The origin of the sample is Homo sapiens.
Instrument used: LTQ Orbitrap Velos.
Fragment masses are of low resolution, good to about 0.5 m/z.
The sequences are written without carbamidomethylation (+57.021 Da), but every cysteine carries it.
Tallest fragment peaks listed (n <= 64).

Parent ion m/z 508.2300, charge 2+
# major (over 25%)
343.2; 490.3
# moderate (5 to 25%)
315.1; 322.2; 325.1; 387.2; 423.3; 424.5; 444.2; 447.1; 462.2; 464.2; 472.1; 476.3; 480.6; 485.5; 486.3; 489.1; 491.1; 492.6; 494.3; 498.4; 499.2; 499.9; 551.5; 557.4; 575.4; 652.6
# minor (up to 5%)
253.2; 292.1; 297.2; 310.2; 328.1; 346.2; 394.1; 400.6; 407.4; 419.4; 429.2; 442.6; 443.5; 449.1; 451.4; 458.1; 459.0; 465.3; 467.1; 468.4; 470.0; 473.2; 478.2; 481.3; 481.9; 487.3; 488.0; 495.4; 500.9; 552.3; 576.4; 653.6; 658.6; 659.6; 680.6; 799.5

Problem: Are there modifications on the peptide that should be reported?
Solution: Yes, namely oxidation on M3.

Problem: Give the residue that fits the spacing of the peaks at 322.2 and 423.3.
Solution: The gap amounts to 101.1; the matching residue is threonine (T) at residue mass 101.0.

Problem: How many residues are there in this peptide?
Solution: Peptide length = 9 residues.

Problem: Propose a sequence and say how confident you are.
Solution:
- ESM[Oxidation]TGATFR (confidence 0.99)

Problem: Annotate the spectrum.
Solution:
| m/z | ion |
|---|---|
| 322.2 | y2+ |
| 423.3 | y3+ |
| 551.5 | y5+ |
| 799.5 | y7+ |
| 476.3 | y4-H2O+ |
| 346.2 | b3-H2O+ |
| 447.1 | b4-H2O+ |
| 575.4 | b6-H2O+ |
| 499.2 | parent-H2O++ |
| 552.3 | y5+ M+1 |
| 576.4 | b6-H2O+ M+1 |

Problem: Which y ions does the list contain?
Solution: y2, y3, y5 and y7.

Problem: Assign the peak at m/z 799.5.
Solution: The peak at m/z 799.5 is y7+: the last 7 residues (MTGATFR), charge 1+.